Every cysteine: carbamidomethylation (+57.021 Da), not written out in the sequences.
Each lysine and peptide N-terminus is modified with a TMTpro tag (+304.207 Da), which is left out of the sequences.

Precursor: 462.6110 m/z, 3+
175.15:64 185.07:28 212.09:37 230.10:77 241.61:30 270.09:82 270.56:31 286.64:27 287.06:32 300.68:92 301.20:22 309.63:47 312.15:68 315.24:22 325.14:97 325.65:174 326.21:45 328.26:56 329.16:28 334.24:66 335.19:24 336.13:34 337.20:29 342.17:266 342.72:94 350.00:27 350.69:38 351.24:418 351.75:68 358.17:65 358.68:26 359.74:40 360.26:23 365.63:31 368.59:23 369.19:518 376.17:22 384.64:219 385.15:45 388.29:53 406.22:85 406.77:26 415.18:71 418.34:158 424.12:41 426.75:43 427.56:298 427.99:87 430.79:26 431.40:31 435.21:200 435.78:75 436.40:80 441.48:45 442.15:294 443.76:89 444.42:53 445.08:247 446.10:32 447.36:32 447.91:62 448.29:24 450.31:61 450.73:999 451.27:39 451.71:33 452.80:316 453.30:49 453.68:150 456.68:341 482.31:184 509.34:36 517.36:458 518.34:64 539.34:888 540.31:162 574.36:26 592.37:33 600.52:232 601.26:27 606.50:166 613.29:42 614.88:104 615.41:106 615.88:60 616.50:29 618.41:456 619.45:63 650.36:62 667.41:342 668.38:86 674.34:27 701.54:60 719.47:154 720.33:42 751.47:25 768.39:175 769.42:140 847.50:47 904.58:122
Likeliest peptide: LVTTQGLGHR, almost certain, 99%
Mods: only the fixed ones
Theoretical neutral mass: 1384.8111 Da
Error: +0.0 ppm
Cleavages seen: 9 of 9
Taxon: Streptomyces formicae
Peak assignments: 175.15: y1, 312.15: y2, 369.19: y3, 482.31: y4, 539.34: y5, 270.09: y5 2+, 667.41: y6, 768.39: y7, 384.64: y7 2+, 435.21: y8 2+, 418.34: b1, 517.36: b2, 618.41: b3, 719.47: b4, 847.50: b5, 904.58: b6, 452.80: b6 2+, 606.50: b9 2+, 351.24: y3-H2O, 443.76: b6-H2O 2+, 456.68: p-H2O 3+, 518.34: b2 13C, 540.31: y5 13C, 619.45: b3 13C, 668.38: y6 13C, 720.33: b4 13C

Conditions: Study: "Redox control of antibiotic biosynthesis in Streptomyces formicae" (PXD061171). The sample was sourced from Streptomyces formicae. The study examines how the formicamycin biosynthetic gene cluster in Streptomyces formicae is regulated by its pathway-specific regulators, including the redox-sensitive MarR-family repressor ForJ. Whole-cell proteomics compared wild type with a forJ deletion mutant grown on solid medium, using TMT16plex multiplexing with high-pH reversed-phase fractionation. Sample conditions: material: whole-cell biomass; medium: SFM agar; time: 5 days growth. Enzyme used for proteolysis: trypsin. Data were collected with CID fragmentation on Orbitrap Eclipse. Fragment m/z values are accurate only to about 0.5.